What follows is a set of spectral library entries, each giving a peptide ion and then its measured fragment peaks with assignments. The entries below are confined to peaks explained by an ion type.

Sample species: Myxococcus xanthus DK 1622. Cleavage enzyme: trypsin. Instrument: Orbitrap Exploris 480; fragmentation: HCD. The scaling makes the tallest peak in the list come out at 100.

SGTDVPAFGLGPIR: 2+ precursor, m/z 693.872
927.544 [100%] (y9+)
361.137 [19%] (b4+)
432.210 [15%] (a5+)
343.125 [11%] (b4-H2O+)
460.205 [10%] (b5+)
442.195 [9%] (b5-H2O+)
464.275 [9%] (y9++)
759.455 [7%] (y7+)
612.385 [6%] (y6+)
442.280 [5%] (y4+)
830.498 [5%] (y8+)
1026.621 [4%] (y10+)
1141.636 [4%] (y11+)
910.514 [2%] (y9-NH3+)
256.095 [2%] (int. GTD-H2O)
684.870 [2%] (precursor-H2O++)
274.105 [1%] (int. GTD)
513.808 [1%] (y10++)
Conf.: 0.99

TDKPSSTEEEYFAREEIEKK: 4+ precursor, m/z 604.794
785.891 [100%] (y12++)
656.849 [78%] (y10++)
721.369 [73%] (y11++)
575.319 [50%] (y9++)
717.353 [36%] (b7+)
275.209 [28%] (y2+)
501.783 [28%] (y8++)
776.886 [25%] (y12-H2O++)
846.384 [19%] (b8+)
598.280 [19%] (b6-H2O+)
699.335 [18%] (b7-H2O+)
841.411 [18%] (y13-H2O++)
350.169 [17%] (b7-H2O++)
616.294 [16%] (b6+)
734.032 [14%] (y18+++)
414.689 [13%] (b8-H2O++)
1036.489 [12%] (y17++)
975.418 [12%] (b9+)
Conf.: 0.99